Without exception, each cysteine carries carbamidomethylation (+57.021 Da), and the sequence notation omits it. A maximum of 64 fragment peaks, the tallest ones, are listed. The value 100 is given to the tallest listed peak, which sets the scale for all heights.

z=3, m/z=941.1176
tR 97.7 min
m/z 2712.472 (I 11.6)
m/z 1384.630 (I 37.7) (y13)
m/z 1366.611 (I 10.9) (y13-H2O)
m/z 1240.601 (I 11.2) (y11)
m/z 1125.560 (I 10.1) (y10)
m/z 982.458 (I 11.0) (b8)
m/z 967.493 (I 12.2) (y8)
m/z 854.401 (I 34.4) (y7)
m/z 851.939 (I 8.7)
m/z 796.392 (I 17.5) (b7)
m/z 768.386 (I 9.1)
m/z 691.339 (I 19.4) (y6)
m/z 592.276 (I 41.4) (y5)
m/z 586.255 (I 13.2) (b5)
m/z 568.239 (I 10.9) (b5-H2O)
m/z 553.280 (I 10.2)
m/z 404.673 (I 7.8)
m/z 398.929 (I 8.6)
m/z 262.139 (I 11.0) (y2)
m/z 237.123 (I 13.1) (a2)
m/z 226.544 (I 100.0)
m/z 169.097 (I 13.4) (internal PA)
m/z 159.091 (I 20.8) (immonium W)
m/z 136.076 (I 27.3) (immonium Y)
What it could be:
1. YTTGYPIWSSPAIGSDGTIYVGSWDK 90%
PTMs: none | Mass error: +1.0 ppm | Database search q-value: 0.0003 | From protein: WD40-like repeat protein (Ferpe_0712, H9UBE2) | Measured neutral mass: 2820.331 Da | Residues the ladder does not order: Y1-Y5, P6-I7, S9-I13, G14-S15, G17-T18, G22-W24, D25-K26

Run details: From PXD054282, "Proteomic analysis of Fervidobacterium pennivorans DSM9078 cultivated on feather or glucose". Derived from Fervidobacterium pennivorans DSM 9078. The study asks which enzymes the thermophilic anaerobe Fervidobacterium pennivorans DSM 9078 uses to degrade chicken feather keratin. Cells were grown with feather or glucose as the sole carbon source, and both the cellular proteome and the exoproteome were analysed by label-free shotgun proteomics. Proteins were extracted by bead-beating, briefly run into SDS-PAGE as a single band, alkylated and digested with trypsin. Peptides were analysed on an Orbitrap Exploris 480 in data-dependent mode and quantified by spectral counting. Conditions of this sample: strain: DSM 9078; genome: CP003260. Proteins were cut into peptides with trypsin. Measurements were performed with Orbitrap Exploris 480 as the instrument.